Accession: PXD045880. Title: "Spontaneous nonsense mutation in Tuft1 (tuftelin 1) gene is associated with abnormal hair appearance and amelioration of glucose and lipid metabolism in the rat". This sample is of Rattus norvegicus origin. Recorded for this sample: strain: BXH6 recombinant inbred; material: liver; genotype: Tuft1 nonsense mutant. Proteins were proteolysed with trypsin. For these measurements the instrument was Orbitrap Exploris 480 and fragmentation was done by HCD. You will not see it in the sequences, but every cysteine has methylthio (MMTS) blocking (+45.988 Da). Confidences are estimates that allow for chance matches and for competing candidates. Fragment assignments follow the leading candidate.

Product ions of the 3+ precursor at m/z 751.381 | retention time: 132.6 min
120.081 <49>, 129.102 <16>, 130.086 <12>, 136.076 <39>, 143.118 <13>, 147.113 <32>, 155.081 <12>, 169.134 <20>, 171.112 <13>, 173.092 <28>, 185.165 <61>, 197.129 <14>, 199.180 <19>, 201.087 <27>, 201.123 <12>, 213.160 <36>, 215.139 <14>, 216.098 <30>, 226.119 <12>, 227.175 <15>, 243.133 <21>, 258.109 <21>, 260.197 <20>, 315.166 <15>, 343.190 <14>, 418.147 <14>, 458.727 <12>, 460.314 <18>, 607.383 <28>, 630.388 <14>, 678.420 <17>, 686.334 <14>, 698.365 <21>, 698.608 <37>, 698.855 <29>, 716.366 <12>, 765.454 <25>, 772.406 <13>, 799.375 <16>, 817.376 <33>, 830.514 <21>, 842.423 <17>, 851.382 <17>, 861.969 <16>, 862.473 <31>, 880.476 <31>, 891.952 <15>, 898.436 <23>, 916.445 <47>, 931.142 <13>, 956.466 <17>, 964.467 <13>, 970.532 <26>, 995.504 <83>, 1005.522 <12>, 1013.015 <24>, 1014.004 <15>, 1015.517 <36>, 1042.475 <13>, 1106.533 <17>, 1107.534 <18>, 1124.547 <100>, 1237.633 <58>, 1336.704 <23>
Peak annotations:
147.11 → y1
260.20 → y2
460.31 → y4
607.38 → y5
678.42 → y6
765.45 → y7
880.48 → y8
995.50 → y9
1124.55 → y10
1237.63 → y11
1336.70 → y12
201.09 → b2
258.11 → b3
686.33 → b7
817.38 → b8
916.45 → b9
1015.52 → b10
129.10 → y1-H2O
130.09 → y1-NH3
862.47 → y8-H2O
1106.53 → y10-H2O
898.44 → b9-H2O
173.09 → a2
143.12 → internal GI-CO
171.11 → internal GI
185.17 → internal VI-CO
201.12 → internal IS
213.16 → internal VI
215.14 → internal IE-CO
243.13 → internal IE
120.08 → immonium F
1107.53 → y10-H2O isotope
Rank 1: AEGISVEMVVIEDDSAFTVLK
Probability correct: 0.99
Not ruled out: -
Share of listed intensity explained: 63%
Protein match: Triokinase/FMN cyclase (Tkfc, Q4KLZ6)
Location: 127-147
Order not fixed by the main ion series: A1-E2, I4-E7, T18-V19